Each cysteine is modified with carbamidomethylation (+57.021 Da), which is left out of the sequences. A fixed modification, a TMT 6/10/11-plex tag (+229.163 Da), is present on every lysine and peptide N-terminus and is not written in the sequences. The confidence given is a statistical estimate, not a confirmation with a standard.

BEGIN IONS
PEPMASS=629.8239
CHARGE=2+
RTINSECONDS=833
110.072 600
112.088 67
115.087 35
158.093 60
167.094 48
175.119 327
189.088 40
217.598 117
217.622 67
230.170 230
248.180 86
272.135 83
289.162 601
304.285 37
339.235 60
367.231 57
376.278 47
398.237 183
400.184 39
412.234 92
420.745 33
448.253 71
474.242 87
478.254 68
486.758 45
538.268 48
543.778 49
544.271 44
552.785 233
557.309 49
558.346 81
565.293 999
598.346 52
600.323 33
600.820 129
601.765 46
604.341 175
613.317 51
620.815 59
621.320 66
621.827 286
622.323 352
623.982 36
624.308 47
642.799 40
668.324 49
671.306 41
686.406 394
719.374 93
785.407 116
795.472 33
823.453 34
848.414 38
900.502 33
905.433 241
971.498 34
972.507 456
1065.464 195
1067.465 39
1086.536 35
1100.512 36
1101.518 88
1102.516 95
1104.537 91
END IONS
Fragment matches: 110.072 -> imm(H); 112.088 -> imm(R-NH3); 158.093 -> y1-NH3; 175.119 -> y1; 230.170 -> intact tag; 400.184 -> b5 2+; 474.242 -> b2; 620.815 -> p-H2O 2+; 621.320 -> p-NH3 2+; 668.324 -> b4; 785.407 -> y7
Interpretation: EDGHMITAR, 90%
Modifications: only the fixed ones; Chemical formula: C49[13C]4H88N15[15N]O17S; Calculated mass: 1257.6339 Da; Mass error: -0.5 ppm; Share of listed intensity explained: 21%; Cleavages seen: 4 of 8; Source protein: Mitochondrial amidoxime reducing component 2 (Mtarc2, O88994); Species: Rattus norvegicus; Measured neutral mass: 1257.633 Da; Order not fixed by the main ion series: E1-D2, G3-H4, I6-A8
Another precursor seems to contribute: VTQAGHCGEDGVTATR (3+, m/z 629.98): 448.253 -> y4; 558.346 -> b3; 604.341 -> y6; 686.406 -> b5; 719.374 -> y7; 848.414 -> y8; 905.433 -> y9; 1065.464 -> y10

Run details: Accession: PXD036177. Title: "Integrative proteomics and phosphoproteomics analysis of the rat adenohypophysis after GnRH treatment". Biological source: Rattus norvegicus. Recorded for this sample: material: adenohypophysis; multiplexed conditions: negative control and GnRH (gonadorelin) treated. The sample was digested using trypsin. Instrument: Q Exactive HF; fragmentation: HCD.